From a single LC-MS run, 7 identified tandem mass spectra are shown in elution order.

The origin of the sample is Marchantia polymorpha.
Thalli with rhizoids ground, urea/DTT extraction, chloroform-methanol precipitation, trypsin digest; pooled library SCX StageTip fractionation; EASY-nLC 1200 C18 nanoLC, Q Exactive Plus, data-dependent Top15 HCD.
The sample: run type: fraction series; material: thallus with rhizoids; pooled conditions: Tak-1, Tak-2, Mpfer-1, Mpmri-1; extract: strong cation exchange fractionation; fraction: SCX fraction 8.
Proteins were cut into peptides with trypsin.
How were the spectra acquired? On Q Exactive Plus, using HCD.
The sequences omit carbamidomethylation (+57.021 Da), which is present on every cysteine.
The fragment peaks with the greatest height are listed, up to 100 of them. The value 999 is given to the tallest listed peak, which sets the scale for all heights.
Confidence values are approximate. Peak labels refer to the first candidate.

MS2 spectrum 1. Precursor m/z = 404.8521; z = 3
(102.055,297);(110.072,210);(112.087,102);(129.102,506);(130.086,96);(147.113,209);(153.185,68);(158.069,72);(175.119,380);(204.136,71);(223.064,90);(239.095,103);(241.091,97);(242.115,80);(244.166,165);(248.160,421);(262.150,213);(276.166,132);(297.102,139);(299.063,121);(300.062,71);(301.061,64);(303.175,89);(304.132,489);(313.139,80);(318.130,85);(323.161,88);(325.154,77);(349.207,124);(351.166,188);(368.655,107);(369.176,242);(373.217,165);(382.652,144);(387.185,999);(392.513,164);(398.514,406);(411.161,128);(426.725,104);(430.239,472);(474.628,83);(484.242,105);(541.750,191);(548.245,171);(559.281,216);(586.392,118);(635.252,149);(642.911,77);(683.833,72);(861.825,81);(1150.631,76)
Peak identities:
* 175.12 = y1
* 276.17 = y2
* 373.22 = y3
* 430.24 = y4
* 559.28 = y5
* 426.73 = y7^2
* 484.24 = y8^2
* 323.16 = y8^3
* 541.75 = y9^2
* 635.25 = b5-18
* 318.13 = b5-18^2
* 382.65 = b6-18^2
* 411.16 = b7-18^2
* 102.06 = a1
* 398.51 = precursor-18^3
* 110.07 = Imm-H
* 112.09 = Imm-R-17
Suggested sequence: EDDRHEGPTR at M+1
Estimated confidence: 0.99
Theoretical neutral mass: 1210.5327 Da | Cleavages seen: 8 of 9

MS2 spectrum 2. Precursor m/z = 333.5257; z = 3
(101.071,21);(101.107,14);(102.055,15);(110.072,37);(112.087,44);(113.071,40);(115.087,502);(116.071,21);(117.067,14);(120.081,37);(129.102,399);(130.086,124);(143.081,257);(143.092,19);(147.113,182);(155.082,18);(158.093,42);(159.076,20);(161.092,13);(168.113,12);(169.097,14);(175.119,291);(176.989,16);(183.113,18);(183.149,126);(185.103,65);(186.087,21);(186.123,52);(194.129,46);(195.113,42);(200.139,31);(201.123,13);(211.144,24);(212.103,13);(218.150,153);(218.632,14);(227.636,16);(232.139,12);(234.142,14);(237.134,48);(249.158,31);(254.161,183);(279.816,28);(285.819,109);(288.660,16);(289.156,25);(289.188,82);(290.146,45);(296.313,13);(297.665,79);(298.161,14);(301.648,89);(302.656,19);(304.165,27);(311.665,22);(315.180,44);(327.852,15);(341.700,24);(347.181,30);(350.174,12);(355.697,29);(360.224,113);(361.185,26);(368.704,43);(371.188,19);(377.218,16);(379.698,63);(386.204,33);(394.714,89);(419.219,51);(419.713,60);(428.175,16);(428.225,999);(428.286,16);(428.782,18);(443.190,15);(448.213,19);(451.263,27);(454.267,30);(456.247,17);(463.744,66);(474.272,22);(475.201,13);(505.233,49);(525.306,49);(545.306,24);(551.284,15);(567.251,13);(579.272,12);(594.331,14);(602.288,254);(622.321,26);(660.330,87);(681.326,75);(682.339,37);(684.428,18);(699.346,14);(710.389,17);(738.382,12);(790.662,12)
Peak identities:
* 147.11 = y1
* 218.15 = y2
* 289.19 = y3
* 360.22 = y4
* 474.27 = y5
* 545.31 = y6
* 660.33 = y7
* 394.71 = y8^2
* 451.26 = y9^2
* 211.14 = b2
* 454.27 = b4
* 227.64 = b4^2
* 525.31 = b5
* 710.39 = b7
* 355.70 = b7^2
* 129.10 = y1-18
* 130.09 = y1-17
* 200.14 = y2-18
* 201.12 = y2-17
* 386.20 = y8-17^2
* 218.63 = b4-18^2
* 622.32 = b6-17
* 311.67 = b6-17^2
* 347.18 = b7-17^2
* 183.15 = a2
* 327.85 = precursor-17^3
* 101.11 = Imm-K
Suggested sequence: PIKDANAAAK
Estimated confidence: 0.99
Theoretical neutral mass: 997.5556 Da | Cleavages seen: 9 of 9 | Termini: one end was not made by the enzyme

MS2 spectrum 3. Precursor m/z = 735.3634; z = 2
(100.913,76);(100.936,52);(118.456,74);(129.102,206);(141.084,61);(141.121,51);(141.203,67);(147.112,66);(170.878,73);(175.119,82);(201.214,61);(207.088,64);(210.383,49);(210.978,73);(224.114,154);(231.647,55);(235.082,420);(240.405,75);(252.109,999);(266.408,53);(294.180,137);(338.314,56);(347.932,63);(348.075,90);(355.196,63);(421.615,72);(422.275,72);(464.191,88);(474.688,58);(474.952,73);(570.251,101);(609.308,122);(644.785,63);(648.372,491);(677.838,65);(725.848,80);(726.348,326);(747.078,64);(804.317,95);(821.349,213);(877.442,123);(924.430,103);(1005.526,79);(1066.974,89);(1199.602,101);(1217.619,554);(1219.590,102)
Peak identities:
* 147.11 = y1
* 294.18 = y2
* 422.28 = y3
* 648.37 = y5
* 877.44 = y8
* 1005.53 = y9
* 1217.62 = y11
* 609.31 = y11^2
* 677.84 = y12^2
* 252.11 = b2
* 464.19 = b4
* 821.35 = b8
* 129.10 = y1-18
* 1199.60 = y11-18
* 235.08 = b2-17
* 804.32 = b8-17
* 224.11 = a2
* 725.85 = precursor-18^2
* 726.35 = precursor-17^2
* 355.20 = int(PEK)
* 570.25 = int(PDKGGD)
Suggested sequence: NHPDKGGDPEKFK at M+1
Estimated confidence: 0.99
Theoretical neutral mass: 1467.7106 Da | Cleavages seen: 8 of 12

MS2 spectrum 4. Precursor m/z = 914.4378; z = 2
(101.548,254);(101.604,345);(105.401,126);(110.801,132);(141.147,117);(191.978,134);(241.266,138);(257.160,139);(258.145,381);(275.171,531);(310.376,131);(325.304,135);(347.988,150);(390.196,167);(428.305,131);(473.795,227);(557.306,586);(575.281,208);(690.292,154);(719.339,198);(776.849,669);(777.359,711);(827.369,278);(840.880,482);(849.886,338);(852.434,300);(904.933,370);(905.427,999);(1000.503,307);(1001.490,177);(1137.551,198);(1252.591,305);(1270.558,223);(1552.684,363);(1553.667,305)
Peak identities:
* 275.17 = y2
* 390.20 = y3
* 575.28 = y5
* 690.29 = y6
* 827.37 = y7
* 1270.56 = y11
* 557.31 = b5
* 1000.50 = b9
* 1137.55 = b10
* 1252.59 = b11
* 719.34 = b13^2
* 1552.68 = b14
* 776.85 = b14^2
* 840.88 = b15^2
* 257.16 = y2-18
* 258.15 = y2-17
* 904.93 = precursor-18^2
* 905.43 = precursor-17^2
Suggested sequence: RATIDSNLEHDNADQK at M+1
Estimated confidence: 0.90
Theoretical neutral mass: 1825.8555 Da | Cleavages seen: 7 of 15

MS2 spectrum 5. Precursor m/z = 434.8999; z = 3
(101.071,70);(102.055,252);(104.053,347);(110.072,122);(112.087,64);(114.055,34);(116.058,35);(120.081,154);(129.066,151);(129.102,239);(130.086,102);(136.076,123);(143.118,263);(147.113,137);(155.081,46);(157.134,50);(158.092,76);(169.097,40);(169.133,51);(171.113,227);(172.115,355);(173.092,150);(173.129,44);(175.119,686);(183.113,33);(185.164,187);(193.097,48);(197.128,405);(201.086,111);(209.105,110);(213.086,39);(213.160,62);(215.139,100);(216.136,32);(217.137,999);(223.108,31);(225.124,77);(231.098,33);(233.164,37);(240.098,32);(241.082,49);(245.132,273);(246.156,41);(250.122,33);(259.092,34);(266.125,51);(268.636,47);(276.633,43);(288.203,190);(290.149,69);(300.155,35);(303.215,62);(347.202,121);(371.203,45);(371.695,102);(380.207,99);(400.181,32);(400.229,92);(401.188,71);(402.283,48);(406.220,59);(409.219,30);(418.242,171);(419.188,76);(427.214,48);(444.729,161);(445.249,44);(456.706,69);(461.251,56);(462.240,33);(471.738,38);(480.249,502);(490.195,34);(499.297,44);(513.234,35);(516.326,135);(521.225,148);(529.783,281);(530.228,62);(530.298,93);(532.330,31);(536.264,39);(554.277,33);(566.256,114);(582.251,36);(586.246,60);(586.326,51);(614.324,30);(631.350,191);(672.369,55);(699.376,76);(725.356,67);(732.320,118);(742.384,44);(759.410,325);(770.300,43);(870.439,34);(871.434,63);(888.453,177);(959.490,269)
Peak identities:
* 175.12 = y1
* 303.22 = y2
* 402.28 = y3
* 516.33 = y4
* 631.35 = y5
* 759.41 = y6
* 380.21 = y6^2
* 888.45 = y7
* 444.73 = y7^2
* 959.49 = y8
* 480.25 = y8^2
* 529.78 = y9^2
* 586.33 = y10^2
* 245.13 = b2
* 158.09 = y1-17
* 499.30 = y4-17
* 614.32 = y5-17
* 742.38 = y6-17
* 371.20 = y6-18^2
* 371.70 = y6-17^2
* 870.44 = y7-18
* 871.43 = y7-17
* 471.74 = y8-17^2
* 217.14 = a2
* 143.12 = int(VA-28)
* 171.11 = int(VA)
* 173.09 = int(AE-28)
* 185.16 = int(LV-28)
* 201.09 = int(AE)
* 213.16 = int(LV)
* 300.16 = int(VAE)
* 101.07 = Imm-Q
* 102.06 = Imm-E
* 104.05 = Imm-M
* 112.09 = Imm-R-17
Suggested sequence: MLVAEQDNVKR
Estimated confidence: 0.99
Theoretical neutral mass: 1301.6762 Da | Cleavages seen: 10 of 10 | Termini: one end was not made by the enzyme

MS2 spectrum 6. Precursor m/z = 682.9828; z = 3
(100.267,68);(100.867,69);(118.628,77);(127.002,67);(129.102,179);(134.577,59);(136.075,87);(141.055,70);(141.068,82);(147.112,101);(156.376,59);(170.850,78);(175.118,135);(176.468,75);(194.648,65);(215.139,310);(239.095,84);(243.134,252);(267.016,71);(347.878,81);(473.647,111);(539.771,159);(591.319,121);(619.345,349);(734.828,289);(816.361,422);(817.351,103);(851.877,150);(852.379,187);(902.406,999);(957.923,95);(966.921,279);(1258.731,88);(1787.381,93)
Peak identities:
* 175.12 = y1
* 539.77 = y9^2
* 734.83 = y12^2
* 816.36 = y13^2
* 851.88 = y14^2
* 902.41 = y15^2
* 966.92 = y16^2
* 243.13 = b2
* 957.92 = y16-18^2
* 215.14 = a2
* 136.08 = Imm-Y
* 852.38 = y14^2+i
Suggested sequence: IETAYCTETRPYNQGSR at M+1
Estimated confidence: 0.90
Theoretical neutral mass: 2044.9273 Da | Cleavages seen: 7 of 16

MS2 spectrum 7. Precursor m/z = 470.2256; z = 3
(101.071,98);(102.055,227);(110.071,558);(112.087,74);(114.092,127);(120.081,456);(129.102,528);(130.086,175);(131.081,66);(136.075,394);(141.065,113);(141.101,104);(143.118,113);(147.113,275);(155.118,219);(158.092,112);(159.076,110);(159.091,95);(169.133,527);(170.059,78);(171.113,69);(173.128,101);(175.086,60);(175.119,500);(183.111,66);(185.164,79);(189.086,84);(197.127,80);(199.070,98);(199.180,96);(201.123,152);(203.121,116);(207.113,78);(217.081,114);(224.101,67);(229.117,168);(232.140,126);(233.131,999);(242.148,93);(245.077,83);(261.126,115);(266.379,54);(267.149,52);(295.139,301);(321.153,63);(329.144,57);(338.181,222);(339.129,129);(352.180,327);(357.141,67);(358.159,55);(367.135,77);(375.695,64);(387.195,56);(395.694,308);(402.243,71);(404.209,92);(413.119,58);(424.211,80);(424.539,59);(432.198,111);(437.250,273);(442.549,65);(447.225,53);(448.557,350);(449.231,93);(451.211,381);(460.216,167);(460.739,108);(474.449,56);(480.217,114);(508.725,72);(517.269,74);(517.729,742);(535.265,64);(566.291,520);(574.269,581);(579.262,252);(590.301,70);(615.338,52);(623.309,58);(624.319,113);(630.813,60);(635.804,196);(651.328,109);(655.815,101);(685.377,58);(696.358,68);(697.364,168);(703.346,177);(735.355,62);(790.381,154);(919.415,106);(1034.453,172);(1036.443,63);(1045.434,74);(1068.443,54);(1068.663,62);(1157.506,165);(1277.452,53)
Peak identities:
* 175.12 = y1
* 338.18 = y2
* 437.25 = y3
* 566.29 = y4
* 703.35 = y5
* 352.18 = y5^2
* 790.38 = y6
* 395.69 = y6^2
* 919.42 = y7
* 460.22 = y7^2
* 1034.45 = y8
* 517.73 = y8^2
* 574.27 = y9^2
* 630.81 = y10^2
* 261.13 = b2
* 158.09 = y1-17
* 321.15 = y2-17
* 451.21 = y7-18^2
* 508.73 = y8-18^2
* 197.13 = b2-64
* 233.13 = a2
* 448.56 = precursor-64^3
* 189.09 = int(ES-28)
* 199.07 = int(ES-18)
* 201.12 = int(ID-28)
* 217.08 = int(ES)
* 229.12 = int(ID)
* 245.08 = int(DE)
* 358.16 = int(IDE)
* 102.06 = Imm-E
* 110.07 = Imm-H
* 112.09 = Imm-R-17
* 136.08 = Imm-Y
Suggested sequence: M[Oxidation]IIDESHEVYR at M+1
Estimated confidence: 0.99
Theoretical neutral mass: 1406.6500 Da | Cleavages seen: 10 of 10